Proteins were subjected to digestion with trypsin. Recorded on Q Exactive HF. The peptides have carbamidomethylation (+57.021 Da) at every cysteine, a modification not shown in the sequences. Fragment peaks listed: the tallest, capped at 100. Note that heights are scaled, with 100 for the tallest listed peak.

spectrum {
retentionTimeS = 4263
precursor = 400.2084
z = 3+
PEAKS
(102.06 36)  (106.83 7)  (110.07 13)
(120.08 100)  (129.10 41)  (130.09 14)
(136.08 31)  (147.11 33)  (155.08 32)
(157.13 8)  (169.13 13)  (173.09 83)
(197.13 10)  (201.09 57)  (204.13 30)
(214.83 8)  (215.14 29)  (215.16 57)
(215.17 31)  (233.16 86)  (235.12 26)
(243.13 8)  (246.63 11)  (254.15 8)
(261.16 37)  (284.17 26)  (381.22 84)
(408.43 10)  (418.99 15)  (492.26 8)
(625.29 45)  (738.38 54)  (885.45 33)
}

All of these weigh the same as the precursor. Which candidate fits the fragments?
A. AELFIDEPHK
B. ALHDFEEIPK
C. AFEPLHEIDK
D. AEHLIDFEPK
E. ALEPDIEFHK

Choice A, AELFIDEPHK.

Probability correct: 0.99
Assignments:
  102.06 imm E
  110.07 imm H
  120.08 imm F
  129.10 y_1-H2O
  130.09 y_1-NH3
  147.11 y_1
  173.09 a_2
  201.09 b_2
  215.14 internal EL-CO
  233.16 internal LF-CO
  235.12 internal PH
  243.13 internal EL
  246.63 y_4-H2O²⁺
  261.16 internal LF
  284.17 y_2
  381.22 y_3
  492.26 y_4-H2O
  625.29 y_5
  738.38 y_6
  885.45 y_7